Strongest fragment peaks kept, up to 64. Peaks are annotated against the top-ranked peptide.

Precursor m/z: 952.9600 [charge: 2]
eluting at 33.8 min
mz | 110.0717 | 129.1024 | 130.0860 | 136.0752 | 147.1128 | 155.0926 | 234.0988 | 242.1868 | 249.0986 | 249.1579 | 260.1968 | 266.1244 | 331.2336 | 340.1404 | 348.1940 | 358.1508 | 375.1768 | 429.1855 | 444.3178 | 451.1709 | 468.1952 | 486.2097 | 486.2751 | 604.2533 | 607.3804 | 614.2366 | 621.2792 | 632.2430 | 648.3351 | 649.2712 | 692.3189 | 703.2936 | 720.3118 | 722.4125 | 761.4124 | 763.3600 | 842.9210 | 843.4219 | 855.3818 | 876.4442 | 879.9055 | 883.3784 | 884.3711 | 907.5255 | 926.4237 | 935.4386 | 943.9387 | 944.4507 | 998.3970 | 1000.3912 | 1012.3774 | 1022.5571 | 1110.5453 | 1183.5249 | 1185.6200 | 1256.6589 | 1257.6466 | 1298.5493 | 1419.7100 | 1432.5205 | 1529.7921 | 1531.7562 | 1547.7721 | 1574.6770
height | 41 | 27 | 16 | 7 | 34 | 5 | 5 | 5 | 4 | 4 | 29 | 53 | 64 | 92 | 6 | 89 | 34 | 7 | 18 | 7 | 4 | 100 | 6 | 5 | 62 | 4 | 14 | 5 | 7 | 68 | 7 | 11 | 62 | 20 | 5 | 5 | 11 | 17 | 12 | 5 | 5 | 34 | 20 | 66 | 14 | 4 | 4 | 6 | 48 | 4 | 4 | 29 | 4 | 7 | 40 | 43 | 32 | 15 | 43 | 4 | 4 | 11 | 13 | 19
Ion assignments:
147.1128 → y1
260.1968 → y2
331.2336 → y3
444.3178 → y4
607.3804 → y5
722.4125 → y6
907.5255 → y8
1022.5571 → y9
1185.6200 → y10
1256.6589 → y11
1419.7100 → y12
1547.7721 → y13
842.9210 → y14++
358.1508 → b3
486.2097 → b4
649.2712 → b5
720.3118 → b6
883.3784 → b7
998.3970 → b8
1183.5249 → b10
1298.5493 → b11
1574.6770 → b13
879.9055 → b15++
129.1024 → y1-H2O
130.0860 → y1-NH3
242.1868 → y2-H2O
340.1404 → b3-H2O
468.1952 → b4-H2O
632.2430 → b5-NH3
703.2936 → b6-NH3
621.2792 → a5
692.3189 → a6
855.3818 → a7
944.4507 → parent-NH3++
266.1244 → internal-HQ
348.1940 → internal-YIA
429.1855 → internal-YHQ
110.0717 → imm H
136.0752 → imm Y
843.4219 → y14++ isotope
Candidate sequences: {"GYHQYAYDGKDYIALK": "99%"}
Intensity explained: 86%
Backbone bonds with an ion: 13 of 15
Precursor neutral mass: 1903.905 Da
Residues whose order the peaks leave open: G1-Y2, G9-K10

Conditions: This sample is of Homo sapiens origin. Note that fragmentation was by HCD.